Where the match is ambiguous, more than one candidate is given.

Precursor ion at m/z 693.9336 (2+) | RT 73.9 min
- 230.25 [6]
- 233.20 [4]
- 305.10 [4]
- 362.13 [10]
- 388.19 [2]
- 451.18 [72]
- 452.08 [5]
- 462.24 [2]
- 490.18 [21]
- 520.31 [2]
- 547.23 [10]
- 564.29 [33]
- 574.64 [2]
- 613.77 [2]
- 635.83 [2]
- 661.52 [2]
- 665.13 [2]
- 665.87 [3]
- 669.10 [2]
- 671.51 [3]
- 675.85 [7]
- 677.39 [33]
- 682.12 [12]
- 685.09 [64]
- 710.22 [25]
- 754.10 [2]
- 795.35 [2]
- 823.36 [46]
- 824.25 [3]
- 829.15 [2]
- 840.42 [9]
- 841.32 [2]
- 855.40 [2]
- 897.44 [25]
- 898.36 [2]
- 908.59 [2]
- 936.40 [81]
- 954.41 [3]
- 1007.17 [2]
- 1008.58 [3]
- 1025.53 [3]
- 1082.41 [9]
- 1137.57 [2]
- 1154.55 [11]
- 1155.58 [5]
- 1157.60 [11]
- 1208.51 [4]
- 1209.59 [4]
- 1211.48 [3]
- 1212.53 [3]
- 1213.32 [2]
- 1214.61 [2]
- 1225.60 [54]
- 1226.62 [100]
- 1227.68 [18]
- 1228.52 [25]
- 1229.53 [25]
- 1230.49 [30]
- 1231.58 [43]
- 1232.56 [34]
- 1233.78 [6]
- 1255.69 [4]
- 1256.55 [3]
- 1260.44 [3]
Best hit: (+304.21)-GQGYLIK(+304.21) (confident, 99%)
Elemental formula: C52[13C]14H109N11[15N]4O16
Monoisotopic mass: 1385.8528 Da
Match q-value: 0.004
From protein: Large ribosomal subunit protein uL3 (RPL3, P39023)
Protein positions: 288-294
Peptide ends: one end was not made by the enzyme
Order not shown by the fragments: none
Fragment ions: 451.18: y1, 564.29: y2, 677.39: y3, 840.42: y4, 897.44: y5, 1025.53: y6, 362.13: b1, 490.18: b2, 547.23: b3, 710.22: b4, 823.36: b5, 936.40: b6, 1008.58: y6-17, 462.24: a2, 795.35: a5, 685.09: prec-18^2, 452.08: y1 M+1, 824.25: b5 M+1, 841.32: y4 M+1, 898.36: y5 M+1

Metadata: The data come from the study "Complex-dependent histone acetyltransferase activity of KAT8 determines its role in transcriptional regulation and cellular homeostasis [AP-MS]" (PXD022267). Species sampled: Homo sapiens. Recorded for this sample: strain: THP-1; material: cells, anti-FLAG immunoprecipitate; treatment: anti-FLAG pull-down; mixed bait: parental, FLAG-KANSL2, FLAG-KANSL3, FLAG-KAT8. The digesting enzyme was trypsin. Instrument: Orbitrap Fusion Lumos, CID. Expect fragment mass errors of up to 0.5 m/z.